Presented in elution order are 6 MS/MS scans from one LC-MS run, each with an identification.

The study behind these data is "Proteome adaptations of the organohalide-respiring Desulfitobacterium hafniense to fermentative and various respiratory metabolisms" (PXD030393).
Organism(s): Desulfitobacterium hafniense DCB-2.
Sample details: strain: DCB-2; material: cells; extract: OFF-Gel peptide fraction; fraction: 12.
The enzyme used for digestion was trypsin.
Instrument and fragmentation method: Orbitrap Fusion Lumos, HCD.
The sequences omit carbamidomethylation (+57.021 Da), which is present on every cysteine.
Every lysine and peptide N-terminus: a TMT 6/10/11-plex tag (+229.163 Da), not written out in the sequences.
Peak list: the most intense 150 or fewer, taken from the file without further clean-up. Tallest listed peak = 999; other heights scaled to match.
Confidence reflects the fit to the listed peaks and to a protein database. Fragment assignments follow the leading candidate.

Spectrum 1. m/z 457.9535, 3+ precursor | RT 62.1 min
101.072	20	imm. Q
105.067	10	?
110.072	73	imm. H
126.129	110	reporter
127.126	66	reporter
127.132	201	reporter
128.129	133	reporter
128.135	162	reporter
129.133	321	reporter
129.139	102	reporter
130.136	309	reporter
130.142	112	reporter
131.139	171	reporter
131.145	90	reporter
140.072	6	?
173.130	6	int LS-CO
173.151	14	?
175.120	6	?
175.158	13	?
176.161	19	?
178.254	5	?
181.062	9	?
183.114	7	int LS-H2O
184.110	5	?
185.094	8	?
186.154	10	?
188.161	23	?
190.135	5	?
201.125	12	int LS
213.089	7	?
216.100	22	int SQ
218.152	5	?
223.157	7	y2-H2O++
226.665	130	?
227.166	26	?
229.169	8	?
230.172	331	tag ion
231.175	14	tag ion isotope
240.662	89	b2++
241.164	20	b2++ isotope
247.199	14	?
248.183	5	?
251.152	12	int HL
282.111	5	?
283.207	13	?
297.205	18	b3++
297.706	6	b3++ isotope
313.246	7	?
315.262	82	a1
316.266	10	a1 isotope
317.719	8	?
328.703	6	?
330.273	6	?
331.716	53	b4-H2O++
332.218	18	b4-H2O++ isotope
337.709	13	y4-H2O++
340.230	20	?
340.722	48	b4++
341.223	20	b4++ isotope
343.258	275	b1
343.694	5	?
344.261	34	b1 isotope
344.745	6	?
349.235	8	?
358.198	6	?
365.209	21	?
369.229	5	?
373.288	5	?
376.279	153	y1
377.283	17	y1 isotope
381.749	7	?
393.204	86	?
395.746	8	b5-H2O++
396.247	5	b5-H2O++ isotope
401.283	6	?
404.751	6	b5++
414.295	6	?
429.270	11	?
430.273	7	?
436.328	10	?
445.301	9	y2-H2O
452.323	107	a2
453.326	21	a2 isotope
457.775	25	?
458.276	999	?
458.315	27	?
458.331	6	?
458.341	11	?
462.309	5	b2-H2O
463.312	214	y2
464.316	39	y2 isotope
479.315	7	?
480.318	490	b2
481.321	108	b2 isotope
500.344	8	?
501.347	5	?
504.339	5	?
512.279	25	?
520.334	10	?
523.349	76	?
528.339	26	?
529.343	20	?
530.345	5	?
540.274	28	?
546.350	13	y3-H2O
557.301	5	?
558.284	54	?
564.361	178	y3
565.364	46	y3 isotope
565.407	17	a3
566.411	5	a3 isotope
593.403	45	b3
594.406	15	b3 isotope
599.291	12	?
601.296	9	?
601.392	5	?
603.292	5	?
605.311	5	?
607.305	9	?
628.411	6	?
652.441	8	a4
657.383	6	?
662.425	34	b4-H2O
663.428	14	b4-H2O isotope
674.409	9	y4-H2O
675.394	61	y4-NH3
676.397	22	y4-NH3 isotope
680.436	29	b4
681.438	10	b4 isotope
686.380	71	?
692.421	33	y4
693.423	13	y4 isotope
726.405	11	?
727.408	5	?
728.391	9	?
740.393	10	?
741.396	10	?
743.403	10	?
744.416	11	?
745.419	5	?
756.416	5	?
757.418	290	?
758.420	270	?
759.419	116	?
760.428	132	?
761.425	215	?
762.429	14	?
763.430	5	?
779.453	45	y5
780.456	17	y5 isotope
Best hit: LHLSQTSK (0.99)
Modifications: only the fixed ones | Monoisotopic mass: 1370.8287 Da | Precursor mass error: +7.2 ppm | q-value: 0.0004 | Precursor neutral mass: 1370.839 Da | Residues whose order the peaks leave open: none

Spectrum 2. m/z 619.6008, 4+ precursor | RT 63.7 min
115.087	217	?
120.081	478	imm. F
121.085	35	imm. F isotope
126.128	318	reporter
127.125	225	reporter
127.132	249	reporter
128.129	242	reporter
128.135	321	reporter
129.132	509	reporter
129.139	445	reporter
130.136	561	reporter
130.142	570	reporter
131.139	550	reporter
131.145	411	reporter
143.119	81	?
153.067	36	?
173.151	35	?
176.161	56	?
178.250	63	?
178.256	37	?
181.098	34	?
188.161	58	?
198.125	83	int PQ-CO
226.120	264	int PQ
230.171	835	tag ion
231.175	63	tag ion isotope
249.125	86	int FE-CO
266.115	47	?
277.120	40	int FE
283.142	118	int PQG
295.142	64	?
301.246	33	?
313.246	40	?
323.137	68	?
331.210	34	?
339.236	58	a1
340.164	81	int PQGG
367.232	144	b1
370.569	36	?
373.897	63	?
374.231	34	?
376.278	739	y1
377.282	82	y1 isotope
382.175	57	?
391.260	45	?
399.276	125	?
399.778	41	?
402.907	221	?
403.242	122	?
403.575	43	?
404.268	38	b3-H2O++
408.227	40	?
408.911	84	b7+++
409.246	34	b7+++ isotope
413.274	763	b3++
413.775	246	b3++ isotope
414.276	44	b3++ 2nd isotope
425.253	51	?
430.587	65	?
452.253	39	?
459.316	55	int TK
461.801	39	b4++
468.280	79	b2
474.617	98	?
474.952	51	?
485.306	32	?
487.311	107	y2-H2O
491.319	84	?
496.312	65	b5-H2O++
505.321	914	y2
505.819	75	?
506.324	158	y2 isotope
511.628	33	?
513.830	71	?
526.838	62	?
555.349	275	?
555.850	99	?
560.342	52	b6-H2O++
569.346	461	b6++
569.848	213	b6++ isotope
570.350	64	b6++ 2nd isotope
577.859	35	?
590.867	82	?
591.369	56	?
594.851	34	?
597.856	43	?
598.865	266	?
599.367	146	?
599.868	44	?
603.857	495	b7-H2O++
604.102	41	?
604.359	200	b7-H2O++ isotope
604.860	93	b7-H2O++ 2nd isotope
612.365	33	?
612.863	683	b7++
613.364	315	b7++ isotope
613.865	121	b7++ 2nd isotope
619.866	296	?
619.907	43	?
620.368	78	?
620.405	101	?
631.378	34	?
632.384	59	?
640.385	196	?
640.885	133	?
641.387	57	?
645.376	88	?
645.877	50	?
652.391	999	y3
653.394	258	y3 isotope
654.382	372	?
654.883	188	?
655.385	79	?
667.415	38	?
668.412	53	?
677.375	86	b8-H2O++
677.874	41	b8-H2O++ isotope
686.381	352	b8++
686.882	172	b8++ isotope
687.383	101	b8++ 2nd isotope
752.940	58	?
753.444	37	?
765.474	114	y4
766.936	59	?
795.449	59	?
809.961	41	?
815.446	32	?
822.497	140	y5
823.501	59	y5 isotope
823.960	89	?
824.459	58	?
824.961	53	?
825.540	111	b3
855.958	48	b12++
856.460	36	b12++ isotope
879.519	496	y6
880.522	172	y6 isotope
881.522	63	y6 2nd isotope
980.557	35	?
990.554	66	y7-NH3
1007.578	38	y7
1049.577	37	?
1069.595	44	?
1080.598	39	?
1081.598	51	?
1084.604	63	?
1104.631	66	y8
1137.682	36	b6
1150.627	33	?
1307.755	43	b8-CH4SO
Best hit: HTKPSQSM[Oxidation]PQGGIFEK (0.99)
Modifications: oxidation on M8 | Monoisotopic mass: 2474.3560 Da | Precursor mass error: +7.3 ppm | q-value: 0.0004 | Precursor neutral mass: 2474.374 Da | Residues whose order the peaks leave open: S5-Q6

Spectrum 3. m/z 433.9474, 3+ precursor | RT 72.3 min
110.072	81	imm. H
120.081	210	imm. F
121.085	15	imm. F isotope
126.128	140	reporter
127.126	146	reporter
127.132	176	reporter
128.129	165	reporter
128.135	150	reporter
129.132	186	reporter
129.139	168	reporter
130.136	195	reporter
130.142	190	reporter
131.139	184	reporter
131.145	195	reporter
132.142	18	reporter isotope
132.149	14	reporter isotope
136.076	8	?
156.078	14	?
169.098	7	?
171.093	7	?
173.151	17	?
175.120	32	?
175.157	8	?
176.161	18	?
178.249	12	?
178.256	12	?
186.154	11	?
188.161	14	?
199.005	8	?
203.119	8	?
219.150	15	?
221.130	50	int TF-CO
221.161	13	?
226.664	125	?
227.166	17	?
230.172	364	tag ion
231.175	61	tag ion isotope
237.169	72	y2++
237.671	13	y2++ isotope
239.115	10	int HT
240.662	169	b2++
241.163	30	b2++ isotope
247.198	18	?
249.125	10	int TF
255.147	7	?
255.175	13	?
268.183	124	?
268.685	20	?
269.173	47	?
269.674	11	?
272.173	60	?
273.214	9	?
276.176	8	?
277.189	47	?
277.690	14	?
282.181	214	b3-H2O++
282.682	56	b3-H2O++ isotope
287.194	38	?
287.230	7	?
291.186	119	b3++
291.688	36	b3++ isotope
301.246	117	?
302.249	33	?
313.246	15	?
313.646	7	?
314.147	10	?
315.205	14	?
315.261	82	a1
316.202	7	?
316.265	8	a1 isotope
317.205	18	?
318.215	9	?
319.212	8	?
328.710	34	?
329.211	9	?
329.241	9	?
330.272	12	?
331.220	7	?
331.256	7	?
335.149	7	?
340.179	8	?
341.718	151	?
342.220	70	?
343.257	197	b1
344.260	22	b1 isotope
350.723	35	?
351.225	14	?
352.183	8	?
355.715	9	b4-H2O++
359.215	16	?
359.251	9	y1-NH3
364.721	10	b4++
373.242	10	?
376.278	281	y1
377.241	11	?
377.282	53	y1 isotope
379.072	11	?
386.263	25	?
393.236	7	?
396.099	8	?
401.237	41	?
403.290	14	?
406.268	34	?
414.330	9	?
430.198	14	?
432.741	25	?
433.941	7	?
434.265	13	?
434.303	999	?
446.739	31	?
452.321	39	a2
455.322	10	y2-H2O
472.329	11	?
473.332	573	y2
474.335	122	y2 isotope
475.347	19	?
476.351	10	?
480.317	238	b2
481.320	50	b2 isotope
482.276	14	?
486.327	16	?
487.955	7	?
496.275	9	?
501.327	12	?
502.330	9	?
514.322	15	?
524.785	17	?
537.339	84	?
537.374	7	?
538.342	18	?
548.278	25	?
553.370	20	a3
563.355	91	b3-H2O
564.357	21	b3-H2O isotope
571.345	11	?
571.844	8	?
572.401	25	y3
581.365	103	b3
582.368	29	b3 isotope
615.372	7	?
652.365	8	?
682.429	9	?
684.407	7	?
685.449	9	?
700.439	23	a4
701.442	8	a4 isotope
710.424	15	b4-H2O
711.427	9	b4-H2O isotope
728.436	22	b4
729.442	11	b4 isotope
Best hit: IHTFVPK (0.98)
Modifications: only the fixed ones | Monoisotopic mass: 1298.8116 Da | Precursor mass error: +6.7 ppm | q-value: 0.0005 | Precursor neutral mass: 1298.820 Da | Residues whose order the peaks leave open: none

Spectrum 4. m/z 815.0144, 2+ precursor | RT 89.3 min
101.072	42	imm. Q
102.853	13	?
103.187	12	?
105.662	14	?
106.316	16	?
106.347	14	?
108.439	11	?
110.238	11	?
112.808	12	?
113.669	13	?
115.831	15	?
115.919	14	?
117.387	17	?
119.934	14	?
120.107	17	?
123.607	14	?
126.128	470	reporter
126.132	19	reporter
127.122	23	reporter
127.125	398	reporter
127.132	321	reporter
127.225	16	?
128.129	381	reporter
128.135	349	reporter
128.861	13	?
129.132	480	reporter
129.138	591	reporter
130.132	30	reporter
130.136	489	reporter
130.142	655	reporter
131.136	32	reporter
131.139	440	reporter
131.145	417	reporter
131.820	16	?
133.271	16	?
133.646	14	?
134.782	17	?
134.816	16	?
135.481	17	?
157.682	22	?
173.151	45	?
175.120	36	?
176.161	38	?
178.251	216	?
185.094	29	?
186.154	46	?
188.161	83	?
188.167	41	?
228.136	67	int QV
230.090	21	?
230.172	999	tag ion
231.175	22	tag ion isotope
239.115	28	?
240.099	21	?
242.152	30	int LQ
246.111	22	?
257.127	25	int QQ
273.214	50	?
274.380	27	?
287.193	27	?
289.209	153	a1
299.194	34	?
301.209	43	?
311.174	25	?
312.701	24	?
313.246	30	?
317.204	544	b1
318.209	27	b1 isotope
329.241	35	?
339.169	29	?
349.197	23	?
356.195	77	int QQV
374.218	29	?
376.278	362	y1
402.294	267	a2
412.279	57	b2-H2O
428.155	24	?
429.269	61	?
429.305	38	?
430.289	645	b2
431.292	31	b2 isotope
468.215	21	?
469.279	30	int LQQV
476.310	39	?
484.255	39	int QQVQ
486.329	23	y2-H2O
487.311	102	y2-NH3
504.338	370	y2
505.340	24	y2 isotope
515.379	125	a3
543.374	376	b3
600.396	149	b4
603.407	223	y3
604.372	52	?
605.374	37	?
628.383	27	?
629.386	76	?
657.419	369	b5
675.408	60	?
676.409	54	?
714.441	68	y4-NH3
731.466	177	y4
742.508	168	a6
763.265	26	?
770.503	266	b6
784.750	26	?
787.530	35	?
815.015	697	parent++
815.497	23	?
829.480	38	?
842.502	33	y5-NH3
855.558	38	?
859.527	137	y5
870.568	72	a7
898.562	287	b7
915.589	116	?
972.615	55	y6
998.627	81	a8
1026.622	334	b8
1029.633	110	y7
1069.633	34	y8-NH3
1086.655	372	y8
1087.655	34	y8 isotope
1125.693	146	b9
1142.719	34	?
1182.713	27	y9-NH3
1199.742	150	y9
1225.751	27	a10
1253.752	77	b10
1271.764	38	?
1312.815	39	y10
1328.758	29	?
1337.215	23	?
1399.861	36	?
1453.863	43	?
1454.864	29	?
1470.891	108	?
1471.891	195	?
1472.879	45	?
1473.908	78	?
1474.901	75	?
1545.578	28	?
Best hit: SLIGGLQQVQK (0.99)
Modifications: only the fixed ones | Monoisotopic mass: 1628.0027 Da | Precursor mass error: +7.1 ppm | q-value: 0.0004 | Precursor neutral mass: 1628.014 Da | Residues whose order the peaks leave open: none

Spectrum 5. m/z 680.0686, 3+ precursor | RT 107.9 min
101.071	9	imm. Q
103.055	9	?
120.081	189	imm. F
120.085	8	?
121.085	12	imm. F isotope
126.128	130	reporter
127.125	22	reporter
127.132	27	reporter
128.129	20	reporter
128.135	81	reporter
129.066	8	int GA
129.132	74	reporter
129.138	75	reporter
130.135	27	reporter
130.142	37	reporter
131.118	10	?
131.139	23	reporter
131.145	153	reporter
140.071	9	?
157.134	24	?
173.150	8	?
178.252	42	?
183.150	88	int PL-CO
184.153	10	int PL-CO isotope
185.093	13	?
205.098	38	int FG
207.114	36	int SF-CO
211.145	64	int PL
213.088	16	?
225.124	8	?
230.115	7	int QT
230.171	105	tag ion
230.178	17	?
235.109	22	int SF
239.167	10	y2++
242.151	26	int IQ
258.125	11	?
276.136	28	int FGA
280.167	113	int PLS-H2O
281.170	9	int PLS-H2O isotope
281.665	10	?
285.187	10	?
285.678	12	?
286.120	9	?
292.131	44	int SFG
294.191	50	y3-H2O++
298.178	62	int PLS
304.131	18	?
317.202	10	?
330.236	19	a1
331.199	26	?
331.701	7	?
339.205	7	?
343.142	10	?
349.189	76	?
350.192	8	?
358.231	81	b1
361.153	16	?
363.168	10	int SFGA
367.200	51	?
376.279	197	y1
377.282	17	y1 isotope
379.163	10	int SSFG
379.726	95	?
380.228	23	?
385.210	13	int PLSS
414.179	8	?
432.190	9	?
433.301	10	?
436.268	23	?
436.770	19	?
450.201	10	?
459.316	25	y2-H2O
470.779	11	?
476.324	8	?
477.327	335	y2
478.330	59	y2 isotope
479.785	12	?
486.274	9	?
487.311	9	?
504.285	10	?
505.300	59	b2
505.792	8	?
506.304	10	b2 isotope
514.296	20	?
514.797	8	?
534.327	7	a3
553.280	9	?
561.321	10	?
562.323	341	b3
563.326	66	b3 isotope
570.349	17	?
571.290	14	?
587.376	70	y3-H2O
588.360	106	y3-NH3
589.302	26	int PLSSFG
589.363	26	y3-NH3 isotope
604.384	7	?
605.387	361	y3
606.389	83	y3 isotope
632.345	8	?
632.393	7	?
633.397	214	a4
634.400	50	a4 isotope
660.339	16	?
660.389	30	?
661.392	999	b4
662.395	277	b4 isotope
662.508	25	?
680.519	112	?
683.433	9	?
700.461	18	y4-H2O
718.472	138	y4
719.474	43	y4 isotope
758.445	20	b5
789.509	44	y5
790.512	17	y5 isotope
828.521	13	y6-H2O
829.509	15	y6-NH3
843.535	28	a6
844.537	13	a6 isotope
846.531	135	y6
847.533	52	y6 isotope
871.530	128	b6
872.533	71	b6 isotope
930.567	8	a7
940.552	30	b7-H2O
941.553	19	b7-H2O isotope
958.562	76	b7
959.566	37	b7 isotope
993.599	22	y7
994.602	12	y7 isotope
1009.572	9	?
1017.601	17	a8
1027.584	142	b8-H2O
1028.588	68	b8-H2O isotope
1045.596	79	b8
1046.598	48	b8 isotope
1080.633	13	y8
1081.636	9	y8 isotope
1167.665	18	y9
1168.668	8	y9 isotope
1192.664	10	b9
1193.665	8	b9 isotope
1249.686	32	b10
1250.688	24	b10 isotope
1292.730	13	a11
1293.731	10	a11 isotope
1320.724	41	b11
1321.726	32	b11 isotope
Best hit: QFGVPLSSFGAIQTK (0.99)
Modifications: only the fixed ones | Monoisotopic mass: 2037.1665 Da | Precursor mass error: +8.6 ppm | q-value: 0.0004 | Precursor neutral mass: 2037.184 Da | Residues whose order the peaks leave open: none

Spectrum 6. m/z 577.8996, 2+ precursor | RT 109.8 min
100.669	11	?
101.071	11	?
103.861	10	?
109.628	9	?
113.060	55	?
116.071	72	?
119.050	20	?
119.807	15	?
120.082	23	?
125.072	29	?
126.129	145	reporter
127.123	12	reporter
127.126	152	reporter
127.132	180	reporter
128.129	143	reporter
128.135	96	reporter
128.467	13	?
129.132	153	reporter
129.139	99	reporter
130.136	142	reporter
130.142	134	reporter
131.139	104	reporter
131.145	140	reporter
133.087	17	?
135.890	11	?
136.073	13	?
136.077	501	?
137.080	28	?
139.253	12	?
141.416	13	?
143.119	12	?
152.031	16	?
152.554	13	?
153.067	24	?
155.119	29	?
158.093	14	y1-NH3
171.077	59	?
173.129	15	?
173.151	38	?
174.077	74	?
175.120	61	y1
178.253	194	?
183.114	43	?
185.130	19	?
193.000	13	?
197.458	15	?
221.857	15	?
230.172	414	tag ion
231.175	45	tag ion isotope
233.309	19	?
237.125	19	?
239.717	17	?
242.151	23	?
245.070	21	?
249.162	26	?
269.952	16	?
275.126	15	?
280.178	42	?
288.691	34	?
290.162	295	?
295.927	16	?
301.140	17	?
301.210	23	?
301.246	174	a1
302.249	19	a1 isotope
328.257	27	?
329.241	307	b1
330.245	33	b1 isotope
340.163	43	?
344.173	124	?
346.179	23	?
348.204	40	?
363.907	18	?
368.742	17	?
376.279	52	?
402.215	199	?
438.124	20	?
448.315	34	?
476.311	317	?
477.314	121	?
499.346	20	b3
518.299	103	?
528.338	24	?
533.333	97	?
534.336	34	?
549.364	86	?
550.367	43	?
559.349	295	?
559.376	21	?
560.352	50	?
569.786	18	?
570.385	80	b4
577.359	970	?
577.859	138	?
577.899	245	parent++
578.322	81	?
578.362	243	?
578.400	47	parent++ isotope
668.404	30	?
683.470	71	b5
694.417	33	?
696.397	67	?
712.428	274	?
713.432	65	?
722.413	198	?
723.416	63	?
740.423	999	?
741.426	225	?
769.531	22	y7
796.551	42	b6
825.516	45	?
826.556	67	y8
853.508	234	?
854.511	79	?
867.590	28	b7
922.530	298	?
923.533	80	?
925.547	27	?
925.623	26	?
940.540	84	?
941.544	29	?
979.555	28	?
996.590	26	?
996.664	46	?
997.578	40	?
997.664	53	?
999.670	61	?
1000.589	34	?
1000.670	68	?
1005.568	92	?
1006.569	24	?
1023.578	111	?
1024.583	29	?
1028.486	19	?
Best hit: VGLAILAIR (0.90)
Modifications: only the fixed ones | Monoisotopic mass: 1153.7750 Da | Precursor mass error: +8.4 ppm | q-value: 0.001 | Precursor neutral mass: 1153.785 Da | Residues whose order the peaks leave open: none